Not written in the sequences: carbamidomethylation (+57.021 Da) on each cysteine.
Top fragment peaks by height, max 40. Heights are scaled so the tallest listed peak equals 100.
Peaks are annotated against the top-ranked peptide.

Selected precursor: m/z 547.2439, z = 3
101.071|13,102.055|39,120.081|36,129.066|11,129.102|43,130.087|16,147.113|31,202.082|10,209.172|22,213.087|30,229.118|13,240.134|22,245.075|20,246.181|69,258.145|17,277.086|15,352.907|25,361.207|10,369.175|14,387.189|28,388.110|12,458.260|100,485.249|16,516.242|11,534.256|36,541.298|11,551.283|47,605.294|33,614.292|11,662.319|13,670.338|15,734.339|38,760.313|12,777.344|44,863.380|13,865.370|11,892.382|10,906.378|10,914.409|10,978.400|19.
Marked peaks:
147.113  y1
246.181  y2
361.207  y3
458.260  y4
605.294  y5
734.339  y6
863.380  y7
978.400  y8
258.145  b2
387.189  b3
534.256  b4
662.319  b5
777.344  b6
906.378  b7
129.102  y1-H2O
130.087  y1-NH3
541.298  y5-CH4SO
670.338  y6-CH4SO
914.409  y8-CH4SO
240.134  b2-H2O
369.175  b3-H2O
516.242  b4-H2O
760.313  b6-NH3
213.087  internal PD
245.075  internal DE
277.086  internal EM[Oxidation]
101.071  Imm-Q
102.055  Imm-E
120.081  Imm-F
Best candidate: KEEFQDEEM[Oxidation]PDVK
ID confidence: 0.99
Next best: none found
Modified residues: oxidation on M9 | Calculated mass: 1638.7083 Da | Mass error: +0.9 ppm | Backbone bonds with an ion: 11 of 12 | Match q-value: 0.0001 | Precursor neutral mass: 1638.710 Da

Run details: The sample was sourced from Arabidopsis thaliana. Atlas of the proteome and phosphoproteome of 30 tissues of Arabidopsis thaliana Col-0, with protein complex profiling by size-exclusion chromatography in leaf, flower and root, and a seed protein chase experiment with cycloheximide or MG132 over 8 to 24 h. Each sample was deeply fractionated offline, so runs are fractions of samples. Experimental condition: strain: Columbia-0; genotype: wild type. The digesting enzyme was trypsin. Which instrument and fragmentation? Q Exactive HF and HCD.